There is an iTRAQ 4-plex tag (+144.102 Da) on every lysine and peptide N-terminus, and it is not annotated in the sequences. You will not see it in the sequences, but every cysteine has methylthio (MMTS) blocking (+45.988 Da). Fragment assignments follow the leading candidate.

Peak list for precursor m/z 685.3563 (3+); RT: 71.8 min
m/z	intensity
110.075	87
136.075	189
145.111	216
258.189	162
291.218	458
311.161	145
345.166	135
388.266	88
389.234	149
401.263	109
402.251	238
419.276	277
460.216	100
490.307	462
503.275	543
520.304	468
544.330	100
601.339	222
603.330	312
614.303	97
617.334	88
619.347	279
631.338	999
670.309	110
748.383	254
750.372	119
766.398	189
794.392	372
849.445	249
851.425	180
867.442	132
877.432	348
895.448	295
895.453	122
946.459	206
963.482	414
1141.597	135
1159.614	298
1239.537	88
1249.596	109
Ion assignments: 631.338 = b4 | 503.275 = b3 | 490.307 = y3 | 291.218 = y1 | 963.482 = y7 | 794.392 = b5 | 877.432 = b6-H2O | 1159.614 = y9 | 895.448 = b6 | 619.347 = y4 | 419.276 = y2 | 748.383 = y5 | 849.445 = y6 | 402.251 = y2-NH3 | 601.339 = y4-H2O | 145.111 = whole tag | 946.459 = y7-NH3 | 136.075 = imm Y | 766.398 = a5 | 258.189 = b1 | 389.234 = b2 | 1141.597 = y9-H2O | 401.263 = y2-H2O | 614.303 = b4-NH3
Peptide matches:
1. LMNQYTPVNTEEAQK (0.99)
Chemical formula: C83[13C]6H144N22[15N]2O29S | Calculated mass: 2053.0394 Da | Explained intensity: 75% | Source protein: Chain-length determining protein (DN052_13100, A0A2W1K1B3) | Protein positions: 90-104 | Protein's organism: Acidithiobacillus ferrooxidans | Precursor neutral mass: 2053.047 Da | Stretches of unproven order: P7-V8

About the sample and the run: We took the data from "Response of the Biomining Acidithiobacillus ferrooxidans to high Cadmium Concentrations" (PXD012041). Source species: Acidithiobacillus ferrooxidans ATCC 53993. The study asks how the biomining acidophile Acidithiobacillus ferrooxidans ATCC 53993 copes with high cadmium concentrations. Cells grown without cadmium, cells adapted to 100 mM CdSO4 and cells given a 60 min shock in 75 mM CdSO4 were compared by iTRAQ 4-plex quantitative proteomics. The three labelled samples were pooled into one mix, which was injected three times as technical replicates. Sample details: strain: ATCC 53993; material: cells; itraq mix: control (114), adapted to 100 mM CdSO4 (115), 60 min shock in 75 mM CdSO4 (116). Digestion of the proteins employed trypsin. Measurements were performed with TripleTOF 5600 as the instrument.